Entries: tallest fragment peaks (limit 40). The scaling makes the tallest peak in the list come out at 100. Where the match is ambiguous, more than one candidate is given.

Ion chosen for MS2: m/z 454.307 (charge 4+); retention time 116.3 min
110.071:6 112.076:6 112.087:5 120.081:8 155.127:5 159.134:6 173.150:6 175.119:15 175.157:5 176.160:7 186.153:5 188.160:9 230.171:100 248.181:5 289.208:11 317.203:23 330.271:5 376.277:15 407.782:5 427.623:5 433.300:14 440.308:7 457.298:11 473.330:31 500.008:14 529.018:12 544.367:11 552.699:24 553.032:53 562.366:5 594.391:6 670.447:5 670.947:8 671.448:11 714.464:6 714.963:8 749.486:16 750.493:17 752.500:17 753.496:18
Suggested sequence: [+229.1629]-SPAK[+229.1629]AK[+229.1629]APK[+229.1629]
How sure: 99%
Elemental formula: C72[13C]16H152N16[15N]4O19; Intensity explained: 41%; Bonds covered: 5 of 8; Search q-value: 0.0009; Protein: Histone H1.3 (H1-3, P43277); Residues: 189-197; Protein's organism: Mus musculus; Neutral mass: 1813.199 Da; Stretches of unproven order: P2-A5
Ion assignments: y1 +K[+229.1629] (376.277), y2 +P (473.330), y3 +A (544.367), y8^3 (500.008), b1 +[+229.1629]-S (317.203), b5^2 (457.298), b7^2 +K[+229.1629]A (671.448), a1 (289.208), intact tag (230.171)

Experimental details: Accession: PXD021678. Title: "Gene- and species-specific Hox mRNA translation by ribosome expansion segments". The origin of the sample is Mus musculus. The sample: strain: C3H/10T1/2; material: cell lysate; extract: 4xS1m aptamer RNA pulldown, RNase A eluate. Enzyme: trypsin. Spectra from LTQ Orbitrap Elite, fragmentation method HCD.